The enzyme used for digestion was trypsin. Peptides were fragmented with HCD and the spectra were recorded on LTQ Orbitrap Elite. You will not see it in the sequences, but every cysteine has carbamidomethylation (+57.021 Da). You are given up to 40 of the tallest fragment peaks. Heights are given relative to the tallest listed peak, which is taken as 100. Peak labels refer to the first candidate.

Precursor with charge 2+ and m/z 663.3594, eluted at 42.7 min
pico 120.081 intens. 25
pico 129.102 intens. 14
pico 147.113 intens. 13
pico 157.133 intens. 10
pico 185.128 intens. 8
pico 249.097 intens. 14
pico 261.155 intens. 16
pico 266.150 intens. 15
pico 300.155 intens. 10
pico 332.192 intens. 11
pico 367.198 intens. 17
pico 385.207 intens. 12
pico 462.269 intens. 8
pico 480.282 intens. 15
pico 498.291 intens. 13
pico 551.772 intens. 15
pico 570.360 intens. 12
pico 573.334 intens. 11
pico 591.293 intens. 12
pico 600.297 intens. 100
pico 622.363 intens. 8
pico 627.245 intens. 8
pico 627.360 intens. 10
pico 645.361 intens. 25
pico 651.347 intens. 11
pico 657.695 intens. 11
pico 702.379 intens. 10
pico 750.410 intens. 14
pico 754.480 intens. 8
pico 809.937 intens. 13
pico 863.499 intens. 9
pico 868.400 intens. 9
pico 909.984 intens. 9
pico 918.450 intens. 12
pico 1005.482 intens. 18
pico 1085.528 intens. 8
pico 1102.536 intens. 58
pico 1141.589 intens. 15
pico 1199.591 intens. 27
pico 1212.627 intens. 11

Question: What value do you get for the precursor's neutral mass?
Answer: 1324.704 Da; that is (m/z − 1.00728) times 2.

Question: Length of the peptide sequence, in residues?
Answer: The peptide has 11 residues.

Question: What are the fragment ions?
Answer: 147.113 [y1 +K] | 261.155 [y2 +N] | 651.347 [y5 +NYI] | 750.410 [y6 +V] | 863.499 [y7 +L] | 1141.589 [y9 +DY] | 1212.627 [y10 +A] | 185.128 [b2 +IA] | 300.155 [b3 +D] | 129.102 [y1-H2O] | 367.198 [y6-NH3^2] | 157.133 [a2]

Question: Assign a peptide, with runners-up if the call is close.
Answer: IADYLVNYINK
Est. probability: 0.99

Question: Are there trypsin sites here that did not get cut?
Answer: No missed cleavages.

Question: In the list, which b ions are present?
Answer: b2 and b3.

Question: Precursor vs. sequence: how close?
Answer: The deviation from the calculated m/z of 663.3586 is +1.2 ppm.